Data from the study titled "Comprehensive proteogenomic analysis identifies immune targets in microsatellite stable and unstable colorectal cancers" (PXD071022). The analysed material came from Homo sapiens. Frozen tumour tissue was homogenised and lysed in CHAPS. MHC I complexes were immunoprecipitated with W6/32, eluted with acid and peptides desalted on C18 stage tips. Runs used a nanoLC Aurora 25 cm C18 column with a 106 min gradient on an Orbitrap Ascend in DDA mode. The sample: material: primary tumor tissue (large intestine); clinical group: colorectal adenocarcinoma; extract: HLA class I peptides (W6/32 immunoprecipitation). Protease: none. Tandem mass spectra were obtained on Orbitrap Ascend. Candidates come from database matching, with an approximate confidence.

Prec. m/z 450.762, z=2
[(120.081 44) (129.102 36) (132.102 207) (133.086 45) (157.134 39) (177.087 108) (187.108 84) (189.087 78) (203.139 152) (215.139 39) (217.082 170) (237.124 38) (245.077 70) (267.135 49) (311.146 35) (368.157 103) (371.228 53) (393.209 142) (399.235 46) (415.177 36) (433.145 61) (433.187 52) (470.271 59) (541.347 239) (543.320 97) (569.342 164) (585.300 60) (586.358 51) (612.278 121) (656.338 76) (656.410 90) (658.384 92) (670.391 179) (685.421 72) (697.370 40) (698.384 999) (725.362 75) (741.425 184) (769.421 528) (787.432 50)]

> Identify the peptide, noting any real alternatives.
LERAVEAL (confidence 99%)

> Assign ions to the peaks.
* 132.102 = y1
* 203.139 = y2
* 215.139 = a2
* 399.235 = b3
* 470.271 = b4
* 541.347 = a5
* 569.342 = b5
* 658.384 = y6
* 670.391 = a6
* 698.384 = b6
* 741.425 = a7
* 769.421 = b7
* 787.432 = y7

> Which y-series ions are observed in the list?
y1, y2, y6 and y7.

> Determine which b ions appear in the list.
b3, b4, b5, b6 and b7.